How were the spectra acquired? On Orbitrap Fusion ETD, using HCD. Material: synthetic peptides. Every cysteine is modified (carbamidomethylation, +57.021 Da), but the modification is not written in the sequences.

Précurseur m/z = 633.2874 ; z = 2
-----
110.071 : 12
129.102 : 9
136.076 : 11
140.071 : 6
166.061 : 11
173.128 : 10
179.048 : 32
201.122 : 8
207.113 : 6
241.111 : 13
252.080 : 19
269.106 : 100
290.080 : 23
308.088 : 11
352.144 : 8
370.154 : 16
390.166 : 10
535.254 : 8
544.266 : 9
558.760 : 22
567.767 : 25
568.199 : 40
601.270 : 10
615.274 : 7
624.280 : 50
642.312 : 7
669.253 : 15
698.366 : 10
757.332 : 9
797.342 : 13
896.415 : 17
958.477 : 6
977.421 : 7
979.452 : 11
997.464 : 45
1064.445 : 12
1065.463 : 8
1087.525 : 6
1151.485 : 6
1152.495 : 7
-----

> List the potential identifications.
MHTVKTPYEC (0.99)

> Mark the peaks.
imm(H) (110.07) | imm(Y) (136.08) | internal TV-CO (173.13) | y1+ (179.05) | internal TV (201.12) | a2+ (241.11) | b2+ (269.11) | y2-H2O+ (290.08) | y2+ (308.09) | b3-H2O+ (352.14) | b3+ (370.15) | y6-H2O++ (390.17) | b9-H2O++ (535.25) | b9++ (544.27) | y9-H2O++ (558.76) | y9++ (567.77) | y4+ (568.20) | precursor-H2O++ (624.28) | y5+ (669.25) | b6+ (698.37) | y6+ (797.34) | y7+ (896.42) | b8+ (958.48) | y8-H2O+ (979.45) | y8+ (997.46) | b9+ (1087.53)

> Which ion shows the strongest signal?
That peak, m/z 269.106, is b2+: the first 2 residues (MH), charge 1+.